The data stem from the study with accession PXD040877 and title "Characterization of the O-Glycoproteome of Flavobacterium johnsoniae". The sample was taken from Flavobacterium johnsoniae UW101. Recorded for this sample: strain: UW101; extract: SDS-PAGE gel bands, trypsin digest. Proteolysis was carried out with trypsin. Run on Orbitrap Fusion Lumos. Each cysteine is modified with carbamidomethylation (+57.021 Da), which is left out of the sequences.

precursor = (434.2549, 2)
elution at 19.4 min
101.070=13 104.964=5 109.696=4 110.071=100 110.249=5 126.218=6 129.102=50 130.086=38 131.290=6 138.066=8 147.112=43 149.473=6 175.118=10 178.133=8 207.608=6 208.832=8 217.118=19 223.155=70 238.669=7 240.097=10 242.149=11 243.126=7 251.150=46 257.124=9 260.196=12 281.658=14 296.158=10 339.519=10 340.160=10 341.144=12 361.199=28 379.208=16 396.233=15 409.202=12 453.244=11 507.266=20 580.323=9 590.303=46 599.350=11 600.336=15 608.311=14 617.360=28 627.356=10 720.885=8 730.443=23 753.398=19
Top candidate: HIQQTIK (0.99)
Elemental formula: C38H66N12O11 | Calculated mass: 866.4974 Da | Error: -2.5 ppm | Bonds covered: 6 of 6 | Protein match: Transcriptional regulator, TetR family (Fjoh_4901, A5FA63) | Protein positions: 196-202 | Species: Flavobacterium johnsoniae | Measured neutral mass: 866.495 Da | Order taken from the database: none
Fragment annotation:
m/z 101.070: immonium Q
m/z 110.071: immonium H
m/z 129.102: y1-H2O
m/z 130.086: y1-NH3
m/z 147.112: y1
m/z 223.155: a2
m/z 242.149: internal IQ
m/z 251.150: b2
m/z 257.124: internal QQ
m/z 260.196: y2
m/z 361.199: b6^2
m/z 379.208: b3
m/z 507.266: b4
m/z 590.303: b5-H2O
m/z 599.350: y5-H2O
m/z 600.336: y5-NH3
m/z 608.311: b5
m/z 617.360: y5
m/z 730.443: y6